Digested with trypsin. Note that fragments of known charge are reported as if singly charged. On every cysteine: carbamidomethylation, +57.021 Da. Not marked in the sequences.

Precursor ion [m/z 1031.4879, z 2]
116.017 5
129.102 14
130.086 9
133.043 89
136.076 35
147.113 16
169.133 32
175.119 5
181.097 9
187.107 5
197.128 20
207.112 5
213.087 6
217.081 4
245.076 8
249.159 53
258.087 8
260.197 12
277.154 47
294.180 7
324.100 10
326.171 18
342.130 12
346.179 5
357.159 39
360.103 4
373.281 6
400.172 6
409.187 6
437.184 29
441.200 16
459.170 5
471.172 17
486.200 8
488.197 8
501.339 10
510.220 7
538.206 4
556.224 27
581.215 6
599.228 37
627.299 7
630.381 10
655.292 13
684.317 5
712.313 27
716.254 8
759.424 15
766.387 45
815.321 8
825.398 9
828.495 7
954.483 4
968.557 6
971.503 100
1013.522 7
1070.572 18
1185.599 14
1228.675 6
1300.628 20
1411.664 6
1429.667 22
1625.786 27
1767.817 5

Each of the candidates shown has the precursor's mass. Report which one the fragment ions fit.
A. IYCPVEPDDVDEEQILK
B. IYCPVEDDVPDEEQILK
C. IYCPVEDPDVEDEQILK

B; IYCPVEDDVPDEEQILK. Matches among the b and y ions: 11 for A, 14 for B and 11 for C.

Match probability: 99%
Peaks accounted for:
147.113: y1
260.197: y2
373.281: y3
501.339: y4
630.381: y5
759.424: y6
971.503: y8
1070.572: y9
1185.599: y10
1300.628: y11
1429.667: y12
1625.786: y14
277.154: b2
437.184: b3
129.102: y1-H2O
130.086: y1-NH3
954.483: y8-NH3
1411.664: y12-H2O
1767.817: y15-H2O
249.159: a2
409.187: a3
169.133: internal-PV-CO
197.128: internal-PV
213.087: internal-PD
217.081: internal-ED-CO
245.076: internal-ED
324.100: internal-YC
326.171: internal-PVE
342.130: internal-PDE
357.159: internal-CPV
360.103: internal-EDD
441.200: internal-PVED
459.170: internal-VEDD
471.172: internal-PDEE
486.200: internal-CPVE
556.224: internal-PVEDD
599.228: internal-PDEEQ
655.292: internal-PVEDDV
712.313: internal-PDEEQI
133.043: imm(C(cam))
136.076: imm(Y)